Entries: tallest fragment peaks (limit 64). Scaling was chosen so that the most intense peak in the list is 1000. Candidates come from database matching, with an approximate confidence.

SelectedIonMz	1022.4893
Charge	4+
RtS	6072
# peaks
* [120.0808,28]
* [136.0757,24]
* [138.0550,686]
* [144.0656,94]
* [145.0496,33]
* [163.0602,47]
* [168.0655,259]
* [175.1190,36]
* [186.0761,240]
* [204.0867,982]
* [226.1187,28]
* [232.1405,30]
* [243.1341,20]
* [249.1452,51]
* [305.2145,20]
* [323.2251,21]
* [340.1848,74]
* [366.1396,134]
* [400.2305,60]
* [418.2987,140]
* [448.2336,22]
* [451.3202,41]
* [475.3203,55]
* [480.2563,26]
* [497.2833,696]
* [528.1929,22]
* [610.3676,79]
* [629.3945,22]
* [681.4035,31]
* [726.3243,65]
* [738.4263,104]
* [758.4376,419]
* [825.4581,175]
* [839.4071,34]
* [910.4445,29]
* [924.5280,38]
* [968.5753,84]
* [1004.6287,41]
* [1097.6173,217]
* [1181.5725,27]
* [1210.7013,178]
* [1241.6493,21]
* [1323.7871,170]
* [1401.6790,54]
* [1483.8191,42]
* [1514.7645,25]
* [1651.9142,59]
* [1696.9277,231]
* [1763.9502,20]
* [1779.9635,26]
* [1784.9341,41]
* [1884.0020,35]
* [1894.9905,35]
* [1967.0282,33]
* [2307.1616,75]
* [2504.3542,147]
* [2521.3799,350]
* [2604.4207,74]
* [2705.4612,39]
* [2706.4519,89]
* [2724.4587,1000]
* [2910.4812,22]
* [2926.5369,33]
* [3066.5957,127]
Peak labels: oxonium HexNAc fragment 138.0550, oxonium HexNAc fragment 144.0656, oxonium HexNAc-2H2O 168.0655, y1 175.1190, oxonium HexNAc-H2O 186.0761, oxonium HexNAc 204.0867, int. PAG 226.1187, y2 232.1405, int. LE 243.1341, y5 2+ 249.1452, intact tag 305.2145, int. EPL 340.1848, oxonium HexHexNAc 366.1396, y4 400.2305, b1 418.2987, b2 475.3203, y5-NH3 480.2563, y5 497.2833, oxonium Hex2HexNAc 528.1929, y6 610.3676, b4 629.3945, y7 681.4035, y8 738.4263, b5 758.4376, y9 825.4581, y10 924.5280, b7 968.5753, b8 1097.6173, y12-NH3 1181.5725, b9 1210.7013, b10 1323.7871, b11 1483.8191, b13 1696.9277, y17 1763.9502, b16-NH3 1894.9905, Y0 2521.3799, Y1 2724.4587
Peptide matches:
1) (+304.21)-IGPGEPLELLC(+57.02)N(+1565.56)VSGALPPAGR (prob. 90%)
Mods: a TMTpro tag on the N-terminus, carbamidomethylation on C11 and an N-glycan of composition HexNAc3Hex5Fuc1 on N12 | Molecular formula: C165[13C]7H285N31[15N]2O77S | Theoretical neutral mass: 4085.9296 Da | Precursor error: -0.4 ppm | Organism: Rattus norvegicus | Measured neutral mass: 4085.928 Da | Residues the ladder does not order: P3-G4, P6-L7, P19-A20

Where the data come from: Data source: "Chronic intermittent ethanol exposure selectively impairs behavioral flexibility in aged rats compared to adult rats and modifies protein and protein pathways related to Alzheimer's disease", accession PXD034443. Organism(s): Rattus norvegicus. Sample conditions: material: hippocampus; time: young adult (8 weeks old at start); tmt mix: ethanol gavage and water gavage rats; fraction: 7. Protein digestion was performed with trypsin. The instrument used was Q Exactive HF.